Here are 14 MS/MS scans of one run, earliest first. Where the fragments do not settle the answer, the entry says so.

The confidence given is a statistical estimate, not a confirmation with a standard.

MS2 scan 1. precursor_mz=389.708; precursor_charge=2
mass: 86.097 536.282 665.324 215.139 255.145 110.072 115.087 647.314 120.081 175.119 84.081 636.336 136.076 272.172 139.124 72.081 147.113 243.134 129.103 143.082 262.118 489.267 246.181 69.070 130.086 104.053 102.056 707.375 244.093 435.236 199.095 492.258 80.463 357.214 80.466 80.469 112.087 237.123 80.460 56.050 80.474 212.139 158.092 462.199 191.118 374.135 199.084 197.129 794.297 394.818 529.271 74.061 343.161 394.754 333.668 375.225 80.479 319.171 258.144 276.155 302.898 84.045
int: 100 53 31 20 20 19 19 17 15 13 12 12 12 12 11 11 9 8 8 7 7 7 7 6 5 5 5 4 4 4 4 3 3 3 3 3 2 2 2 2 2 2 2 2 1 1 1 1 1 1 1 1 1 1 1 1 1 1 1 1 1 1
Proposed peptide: AAFNEVK
Estimated confidence: 99%
Bonds covered: 6 of 6
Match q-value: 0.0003
Ion assignments: Imm-V 72.081, Imm-E-H2O 84.045, Imm-K-NH3 84.081, Imm-E 102.056, a2+ 115.087, Imm-F 120.081, y1-H2O+ 129.103, y1-NH3+ 130.086, b2+ 143.082, y1+ 147.113, y2+ 246.181, y3-H2O+ 357.214, y3+ 375.225, y4+ 489.267, y5+ 636.336, y6+ 707.375

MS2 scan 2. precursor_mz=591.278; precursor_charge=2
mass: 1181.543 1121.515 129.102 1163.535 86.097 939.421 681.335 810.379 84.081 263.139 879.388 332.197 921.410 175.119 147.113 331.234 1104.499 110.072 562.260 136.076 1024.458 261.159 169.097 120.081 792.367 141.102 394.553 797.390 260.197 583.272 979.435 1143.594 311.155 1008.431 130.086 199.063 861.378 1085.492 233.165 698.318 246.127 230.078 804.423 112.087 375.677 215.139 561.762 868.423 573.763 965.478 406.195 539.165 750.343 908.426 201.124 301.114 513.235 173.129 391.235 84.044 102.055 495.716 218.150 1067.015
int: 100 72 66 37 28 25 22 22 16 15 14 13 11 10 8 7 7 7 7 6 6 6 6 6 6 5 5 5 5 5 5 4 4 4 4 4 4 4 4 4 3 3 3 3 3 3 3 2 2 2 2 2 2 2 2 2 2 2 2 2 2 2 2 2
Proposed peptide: TDPAVEQFM(ox)K
Estimated confidence: 90%
Bonds covered: 5 of 9
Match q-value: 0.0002
Ion assignments: Imm-E-H2O 84.044, Imm-K-NH3 84.081, Imm-E 102.055, Imm-F 120.081, y1-H2O+ 129.102, y1-NH3+ 130.086, y1+ 147.113, y5+ 698.318, y6+ 797.390, y7-CH4SO+ 804.423, y7+ 868.423, y8+ 965.478

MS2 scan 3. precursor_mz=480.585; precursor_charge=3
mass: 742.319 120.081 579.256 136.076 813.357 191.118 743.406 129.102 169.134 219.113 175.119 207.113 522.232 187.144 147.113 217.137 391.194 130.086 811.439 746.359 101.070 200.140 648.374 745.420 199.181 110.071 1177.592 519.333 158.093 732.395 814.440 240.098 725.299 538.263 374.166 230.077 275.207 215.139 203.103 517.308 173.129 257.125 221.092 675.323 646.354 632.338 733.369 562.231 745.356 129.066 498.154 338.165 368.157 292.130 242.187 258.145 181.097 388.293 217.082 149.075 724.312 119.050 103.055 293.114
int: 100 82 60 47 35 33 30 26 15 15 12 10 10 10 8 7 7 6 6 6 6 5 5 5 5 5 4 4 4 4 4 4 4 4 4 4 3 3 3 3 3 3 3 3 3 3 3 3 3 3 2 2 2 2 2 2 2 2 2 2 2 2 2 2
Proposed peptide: LMQQQYEMLKK
Estimated confidence: 90%
Bonds covered: 6 of 10
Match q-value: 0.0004
Ion assignments: Imm-Q 101.070, y1-H2O+ 129.102, y1-NH3+ 130.086, Imm-Y 136.076, y1+ 147.113, a2+ 217.137, y2+ 275.207, y3+ 388.293, y4+ 519.333, y5+ 648.374, y6+ 811.439
Apparently also in the isolation window: FAYGMSER (2+), giving y1+ 175.119, b2+ 219.113, y3+ 391.194, y4+ 522.232, y5+ 579.256, y6+ 742.319, y7+ 813.357

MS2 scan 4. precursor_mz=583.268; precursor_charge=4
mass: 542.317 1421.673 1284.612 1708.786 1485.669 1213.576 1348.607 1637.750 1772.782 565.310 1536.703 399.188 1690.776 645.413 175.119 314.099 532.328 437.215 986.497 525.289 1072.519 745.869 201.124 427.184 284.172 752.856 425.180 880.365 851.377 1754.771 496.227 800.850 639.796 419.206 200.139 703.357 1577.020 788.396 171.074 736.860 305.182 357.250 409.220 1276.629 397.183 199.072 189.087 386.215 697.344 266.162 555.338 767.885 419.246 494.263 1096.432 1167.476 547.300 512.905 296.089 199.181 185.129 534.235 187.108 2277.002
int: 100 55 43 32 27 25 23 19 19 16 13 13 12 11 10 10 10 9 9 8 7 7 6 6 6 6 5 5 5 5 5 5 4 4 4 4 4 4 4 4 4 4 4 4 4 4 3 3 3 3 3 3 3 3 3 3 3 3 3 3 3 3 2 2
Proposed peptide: ESDLIATDHAAM(ox)EC(cam)IDPNRR
Estimated confidence: 90%
Bonds covered: 7 of 19
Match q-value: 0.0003
Ion assignments: y1+ 175.119, a2+ 189.087, b2-H2O+ 199.072, b3-H2O+ 314.099, ATDH internal 425.180, b4-H2O+ 427.184, y4-NH3+ 525.289, y13+++ 534.235, y4+ 542.317, y13++ 800.850, y14++ 851.377, y10-CH4SO+ 1213.576, y11-CH4SO+ 1284.612, y11+ 1348.607, y12-CH4SO+ 1421.673, y12+ 1485.669, y13-CH4SO+ 1536.703, y14-CH4SO+ 1637.750, y15-CH4SO+ 1708.786, y15-H2O+ 1754.771, y15+ 1772.782

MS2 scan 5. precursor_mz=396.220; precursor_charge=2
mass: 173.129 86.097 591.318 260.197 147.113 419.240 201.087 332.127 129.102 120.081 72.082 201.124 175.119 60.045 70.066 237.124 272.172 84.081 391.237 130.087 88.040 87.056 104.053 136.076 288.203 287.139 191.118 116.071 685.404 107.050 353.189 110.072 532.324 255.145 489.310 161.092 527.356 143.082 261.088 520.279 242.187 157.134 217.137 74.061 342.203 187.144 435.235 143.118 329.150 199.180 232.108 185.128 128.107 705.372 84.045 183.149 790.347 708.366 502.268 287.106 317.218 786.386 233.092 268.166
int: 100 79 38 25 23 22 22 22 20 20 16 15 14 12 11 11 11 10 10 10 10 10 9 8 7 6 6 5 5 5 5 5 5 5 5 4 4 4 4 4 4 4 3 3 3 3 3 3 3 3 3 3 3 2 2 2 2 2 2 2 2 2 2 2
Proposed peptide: SLAEMLK
Estimated confidence: 99%
Bonds covered: 5 of 6
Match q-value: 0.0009
Ion assignments: a1+ 60.045, Imm-E-H2O 84.045, Imm-K-NH3 84.081, Imm-L/I 86.097, Imm-M 104.053, y1-H2O+ 129.102, y1-NH3+ 130.087, y1+ 147.113, LA-CO internal 157.134, a2+ 173.129, LA internal 185.128, AE internal 201.087, b2+ 201.124, y2-H2O+ 242.187, y2+ 260.197, EM internal 261.088, AEM internal 332.127, y3+ 391.237, y4-H2O+ 502.268, y4+ 520.279, y5+ 591.318

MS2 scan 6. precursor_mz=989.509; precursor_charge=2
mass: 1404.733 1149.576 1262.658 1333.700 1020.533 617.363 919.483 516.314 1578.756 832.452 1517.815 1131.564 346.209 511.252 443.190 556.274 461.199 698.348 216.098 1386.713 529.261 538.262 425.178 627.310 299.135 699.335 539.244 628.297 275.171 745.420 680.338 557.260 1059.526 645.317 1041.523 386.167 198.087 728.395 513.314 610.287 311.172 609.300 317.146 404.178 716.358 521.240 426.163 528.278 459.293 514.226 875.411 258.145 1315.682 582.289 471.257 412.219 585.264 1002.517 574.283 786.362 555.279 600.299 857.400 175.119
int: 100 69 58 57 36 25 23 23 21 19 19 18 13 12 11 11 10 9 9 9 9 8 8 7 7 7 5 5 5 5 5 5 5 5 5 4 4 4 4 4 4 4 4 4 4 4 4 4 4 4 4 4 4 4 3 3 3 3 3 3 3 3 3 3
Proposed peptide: GSTNTIAAIETSSQTGLAQK
Estimated confidence: 99%
Bonds covered: 14 of 19
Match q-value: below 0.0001
Ion assignments: TN-H2O internal 198.087, TN internal 216.098, y2-NH3+ 258.145, y2+ 275.171, TNT-H2O internal 299.135, TNT internal 317.146, y3+ 346.209, STNT internal 404.178, b5-H2O+ 443.190, y4+ 459.293, b5+ 461.199, y5+ 516.314, b6-H2O+ 556.274, b6-NH3+ 557.260, b6+ 574.283, y6+ 617.363, b7-H2O+ 627.310, b7-NH3+ 628.297, b7+ 645.317, b8-H2O+ 698.348, b8-NH3+ 699.335, b8+ 716.358, y7-NH3+ 728.395, y7+ 745.420, y8+ 832.452, y9+ 919.483, y10-H2O+ 1002.517, y10+ 1020.533, b11-H2O+ 1041.523, b11+ 1059.526, y11-H2O+ 1131.564, y11+ 1149.576, y12+ 1262.658, y13-H2O+ 1315.682, y13+ 1333.700, y14-H2O+ 1386.713, y14+ 1404.733, y15+ 1517.815

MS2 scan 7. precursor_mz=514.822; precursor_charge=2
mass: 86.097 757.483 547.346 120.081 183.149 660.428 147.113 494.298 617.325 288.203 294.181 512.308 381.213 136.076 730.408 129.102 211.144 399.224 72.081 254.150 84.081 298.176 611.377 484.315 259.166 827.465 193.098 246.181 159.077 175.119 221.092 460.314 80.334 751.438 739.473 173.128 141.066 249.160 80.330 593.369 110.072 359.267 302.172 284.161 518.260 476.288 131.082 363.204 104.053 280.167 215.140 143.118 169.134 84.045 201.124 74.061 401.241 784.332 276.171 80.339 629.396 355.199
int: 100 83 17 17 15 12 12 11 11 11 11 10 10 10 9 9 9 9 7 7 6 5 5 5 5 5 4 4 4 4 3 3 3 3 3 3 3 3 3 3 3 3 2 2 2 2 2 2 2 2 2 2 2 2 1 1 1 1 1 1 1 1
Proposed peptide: ASIPLSTIVK
Estimated confidence: 99%
Bonds covered: 8 of 9
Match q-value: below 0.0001
Ion assignments: Imm-V 72.081, Imm-T 74.061, Imm-K-NH3 84.081, Imm-L/I 86.097, y1-H2O+ 129.102, a2+ 131.082, b2-H2O+ 141.066, y1+ 147.113, b2+ 159.077, IP-CO internal 183.149, IP internal 211.144, TI internal 215.140, y2+ 246.181, b3-H2O+ 254.150, LST-H2O internal 284.161, LST internal 302.172, y3+ 359.267, PLST internal 399.224, STIV internal 401.241, y4+ 460.314, PLSTI internal 512.308, y5+ 547.346, PLSTIV internal 611.377, y6+ 660.428, y7-H2O+ 739.473, y7+ 757.483
Apparently also in the isolation window: LSPLVDDIR (2+), giving y1+ 175.119, b2+ 201.124, y2+ 288.203, b3+ 298.176, y4+ 518.260, y5+ 617.325, y6+ 730.408, y7+ 827.465

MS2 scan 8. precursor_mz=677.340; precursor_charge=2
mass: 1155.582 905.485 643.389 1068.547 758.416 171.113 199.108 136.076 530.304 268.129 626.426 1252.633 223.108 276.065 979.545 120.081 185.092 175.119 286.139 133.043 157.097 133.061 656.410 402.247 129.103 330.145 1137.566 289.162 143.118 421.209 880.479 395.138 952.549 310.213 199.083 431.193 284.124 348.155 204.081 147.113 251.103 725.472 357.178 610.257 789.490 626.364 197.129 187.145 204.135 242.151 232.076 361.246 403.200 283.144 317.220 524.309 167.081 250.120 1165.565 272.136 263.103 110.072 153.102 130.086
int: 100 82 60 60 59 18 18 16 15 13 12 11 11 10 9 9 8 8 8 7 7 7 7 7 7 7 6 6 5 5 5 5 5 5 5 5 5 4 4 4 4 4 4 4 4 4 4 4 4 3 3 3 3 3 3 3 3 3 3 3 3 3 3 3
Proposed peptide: TPSYFDLQINR
Estimated confidence: 90%
Bonds covered: 10 of 10
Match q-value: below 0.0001
Ion assignments: Imm-F 120.081, Imm-Y 136.076, PS-CO internal 157.097, PS-H2O internal 167.081, a2+ 171.113, y1+ 175.119, PS internal 185.092, b2+ 199.108, SY-CO internal 223.108, LQ internal 242.151, SY internal 251.103, FD internal 263.103, b3-H2O+ 268.129, y2-NH3+ 272.136, b3+ 286.139, y2+ 289.162, PSY-H2O internal 330.145, PSY internal 348.155, DLQ internal 357.178, y3+ 402.247, b4-H2O+ 431.193, y4+ 530.304, y5-NH3+ 626.364, y5+ 643.389, y6+ 758.416, y7+ 905.485, y8+ 1068.547, y9-H2O+ 1137.566, y9+ 1155.582, y10+ 1252.633
Apparently also in the isolation window: DC(cam)VVNIEYTLK (2+), giving y1+ 147.113, b2+ 276.065, y3+ 361.246, y4+ 524.309, y7+ 880.479, y8+ 979.545

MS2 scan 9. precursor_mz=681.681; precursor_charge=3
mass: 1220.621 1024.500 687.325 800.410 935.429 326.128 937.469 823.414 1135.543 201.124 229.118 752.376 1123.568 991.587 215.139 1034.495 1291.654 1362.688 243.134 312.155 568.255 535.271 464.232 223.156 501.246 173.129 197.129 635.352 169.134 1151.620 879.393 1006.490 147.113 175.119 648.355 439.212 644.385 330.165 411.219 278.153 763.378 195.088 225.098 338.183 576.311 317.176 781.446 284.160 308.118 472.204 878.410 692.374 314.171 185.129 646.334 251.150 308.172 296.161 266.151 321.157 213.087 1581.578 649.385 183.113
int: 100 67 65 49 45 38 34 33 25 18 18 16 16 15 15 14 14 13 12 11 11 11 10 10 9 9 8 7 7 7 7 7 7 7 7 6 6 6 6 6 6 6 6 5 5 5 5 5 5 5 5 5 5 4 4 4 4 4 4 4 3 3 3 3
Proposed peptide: MGHIELAAPVSHIWYYR
Estimated confidence: 99%
Bonds covered: 14 of 16
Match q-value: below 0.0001
Ion assignments: PV-CO internal 169.134, y1+ 175.119, LA internal 185.129, GH internal 195.088, PV internal 197.129, IE-CO internal 215.139, HI-CO internal 223.156, SH internal 225.098, IE internal 243.134, HI internal 251.150, PVS-H2O internal 266.151, PVS internal 284.160, ELA-H2O internal 296.161, b3-H2O+ 308.118, GHI internal 308.172, ELA internal 314.171, y2-NH3+ 321.157, b3+ 326.128, y2+ 338.183, a4+ 411.219, b4+ 439.212, y3+ 501.246, b5+ 568.255, y10++ 646.334, y4+ 687.325, b7+ 752.376, y5+ 800.410, b8+ 823.414, y6+ 937.469, y7-H2O+ 1006.490, y7+ 1024.500, y8+ 1123.568, y9+ 1220.621, y10+ 1291.654, y11+ 1362.688
Apparently also in the isolation window: VETVGDDIAWMK (2+), giving y1+ 147.113, b2+ 229.118, y2+ 278.153, b3+ 330.165, y3+ 464.232, y4+ 535.271, y5+ 648.355, y6+ 763.378, y7+ 878.410, y8+ 935.429, y9+ 1034.495, y10+ 1135.543

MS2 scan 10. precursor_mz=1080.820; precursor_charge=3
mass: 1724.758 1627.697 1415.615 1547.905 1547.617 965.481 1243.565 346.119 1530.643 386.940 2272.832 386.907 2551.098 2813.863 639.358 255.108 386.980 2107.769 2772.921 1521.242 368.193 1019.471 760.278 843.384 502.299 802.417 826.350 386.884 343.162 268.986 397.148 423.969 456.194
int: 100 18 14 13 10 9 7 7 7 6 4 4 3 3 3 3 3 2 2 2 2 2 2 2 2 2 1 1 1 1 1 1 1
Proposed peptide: NAC(cam)IGNNVSIGMGEVPPDGDYDYYHIVDR
Estimated confidence: 90%
Bonds covered: 11 of 28
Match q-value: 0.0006
Ion assignments: b3+ 346.119, y4+ 502.299, y5+ 639.358, y6+ 802.417, b8-NH3+ 826.350, b8+ 843.384, y7+ 965.481, y9+ 1243.565, y11+ 1415.615, y12+ 1530.643, y13+ 1627.697, y14+ 1724.758

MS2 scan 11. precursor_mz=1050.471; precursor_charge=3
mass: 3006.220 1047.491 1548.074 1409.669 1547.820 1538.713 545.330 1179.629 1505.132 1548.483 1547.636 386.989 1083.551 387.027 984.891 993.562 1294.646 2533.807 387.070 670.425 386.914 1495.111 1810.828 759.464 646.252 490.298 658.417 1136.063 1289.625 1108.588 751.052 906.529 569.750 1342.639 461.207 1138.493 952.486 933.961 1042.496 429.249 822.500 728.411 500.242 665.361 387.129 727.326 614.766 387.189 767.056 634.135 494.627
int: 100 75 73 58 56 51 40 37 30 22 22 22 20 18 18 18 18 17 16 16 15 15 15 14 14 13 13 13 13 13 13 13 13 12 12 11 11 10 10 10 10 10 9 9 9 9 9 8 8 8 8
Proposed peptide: MQQEEISQYMASGQEDDADSFTLGDLLK
Estimated confidence: 90%
Bonds covered: 12 of 27
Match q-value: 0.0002
Ion assignments: TLGD internal 387.189, y5+ 545.330, b5+ 646.252, y6+ 658.417, y7+ 759.464, y8+ 906.529, y9+ 993.562, y10+ 1108.588, y11+ 1179.629, y12+ 1294.646, y13+ 1409.669, y14+ 1538.713, y17+ 1810.828

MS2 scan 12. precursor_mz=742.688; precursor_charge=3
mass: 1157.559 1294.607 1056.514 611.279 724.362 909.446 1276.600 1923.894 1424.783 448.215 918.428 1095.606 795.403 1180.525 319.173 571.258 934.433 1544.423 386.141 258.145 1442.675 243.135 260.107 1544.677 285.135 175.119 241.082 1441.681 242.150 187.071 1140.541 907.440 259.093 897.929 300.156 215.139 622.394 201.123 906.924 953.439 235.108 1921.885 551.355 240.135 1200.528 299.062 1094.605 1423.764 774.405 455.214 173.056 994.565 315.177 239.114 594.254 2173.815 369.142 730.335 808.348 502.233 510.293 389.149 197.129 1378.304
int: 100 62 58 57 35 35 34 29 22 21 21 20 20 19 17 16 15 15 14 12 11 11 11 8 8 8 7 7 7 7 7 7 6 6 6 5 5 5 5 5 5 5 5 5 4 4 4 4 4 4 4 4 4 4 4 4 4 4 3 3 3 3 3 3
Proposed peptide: DGLQEELFHTFNALYESGR
Estimated confidence: 99%
Bonds covered: 13 of 18
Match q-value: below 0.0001
Ion assignments: b2+ 173.056, y1+ 175.119, EL-CO internal 215.139, HT internal 239.114, EE-H2O internal 241.082, LQ internal 242.150, EL internal 243.135, a3+ 258.145, EE internal 259.093, FH internal 285.135, y3+ 319.173, y4+ 448.215, y5-NH3+ 594.254, y5+ 611.279, y6+ 724.362, y7+ 795.403, y15-H2O++ 897.929, y15++ 906.924, y8+ 909.446, y9+ 1056.514, y10-NH3+ 1140.541, y10+ 1157.559, y11-H2O+ 1276.600, y11+ 1294.607, y12+ 1441.681, y12+ 13C 1442.675, y16-NH3+ 1923.894
Apparently also in the isolation window: ADLEMQIESLTEELAYLKK (3+), giving b2+ 187.071, b3+ 300.156, y4+ 551.355, y5+ 622.394, y9+ 1094.605, y12+ 1423.764

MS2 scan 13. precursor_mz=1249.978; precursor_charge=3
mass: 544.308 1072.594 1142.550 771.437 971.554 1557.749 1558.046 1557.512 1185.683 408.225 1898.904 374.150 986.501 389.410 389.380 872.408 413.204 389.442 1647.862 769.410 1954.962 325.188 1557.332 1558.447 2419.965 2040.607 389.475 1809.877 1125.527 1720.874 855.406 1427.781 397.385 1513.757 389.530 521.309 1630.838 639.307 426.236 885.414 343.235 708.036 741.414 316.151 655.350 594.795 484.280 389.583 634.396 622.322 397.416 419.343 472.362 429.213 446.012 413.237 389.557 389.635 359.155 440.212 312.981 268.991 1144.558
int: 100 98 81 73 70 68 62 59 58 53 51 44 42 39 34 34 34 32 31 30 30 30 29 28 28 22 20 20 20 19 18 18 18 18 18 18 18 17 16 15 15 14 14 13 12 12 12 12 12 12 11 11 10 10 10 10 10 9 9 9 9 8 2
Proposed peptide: NQMPSLDVSGLPNLTILFC(cam)GYNQLTSLNISNVPK
Estimated confidence: 90%
Bonds covered: 12 of 33
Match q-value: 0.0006
Ion assignments: SLD internal 316.151, LPN internal 325.188, y3+ 343.235, DVSG internal 359.155, b3+ 374.150, PSLD internal 413.204, PNLT internal 426.236, MPSL internal 429.213, y5+ 544.308, y7+ 771.437, b8+ 885.414, y9+ 971.554, y10+ 1072.594, b11-NH3+ 1125.527, b11+ 1142.550, y11+ 1185.683, y13+ 1427.781, y15-NH3+ 1630.838, y15+ 1647.862, y17+ 1954.962

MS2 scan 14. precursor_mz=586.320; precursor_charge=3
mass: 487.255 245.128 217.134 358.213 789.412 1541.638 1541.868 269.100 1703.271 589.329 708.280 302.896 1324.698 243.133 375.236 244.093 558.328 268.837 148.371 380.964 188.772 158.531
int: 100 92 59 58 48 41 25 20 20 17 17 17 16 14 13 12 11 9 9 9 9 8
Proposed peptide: AGDIAGAVSIIAEVDISR
Estimated confidence: 60%
Ion assignments: b3+ 244.093, y2-NH3+ 245.128, y3-NH3+ 358.213, y3+ 375.236, y5+ 589.329, y7+ 789.412

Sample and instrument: Sample conditions: organism: Treponema phagedenis; material: cell pellet. Enzyme used for proteolysis: trypsin. What were the spectra measured on? Q Exactive.